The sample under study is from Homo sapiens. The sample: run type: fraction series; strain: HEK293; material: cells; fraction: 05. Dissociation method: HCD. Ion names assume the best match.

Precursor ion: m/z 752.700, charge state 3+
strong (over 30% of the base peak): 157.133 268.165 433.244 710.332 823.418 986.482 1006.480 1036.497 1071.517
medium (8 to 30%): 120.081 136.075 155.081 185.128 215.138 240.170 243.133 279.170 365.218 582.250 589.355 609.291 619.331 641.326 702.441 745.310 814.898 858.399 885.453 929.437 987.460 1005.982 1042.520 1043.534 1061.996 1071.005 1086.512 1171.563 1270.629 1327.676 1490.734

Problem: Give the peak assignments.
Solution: y3 +FAK = 365.22, y5 +DE = 609.29, y6 +T = 710.33, y7 +L = 823.42, y8 +Y = 986.48, y11 +LEV = 1327.68, y12 +Y = 1490.73, y17^2 = 1036.50, b2 +AI = 185.13, b8 = 929.44, b9 +L = 1042.52, b10 +E = 1171.56, b11 +V = 1270.63, a2 = 157.13, int. LT = 215.14, int. EL = 243.13, immonium F = 120.08, immonium Y = 136.08

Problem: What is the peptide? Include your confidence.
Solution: AISDELHYLEVYLTDEFAK (90%)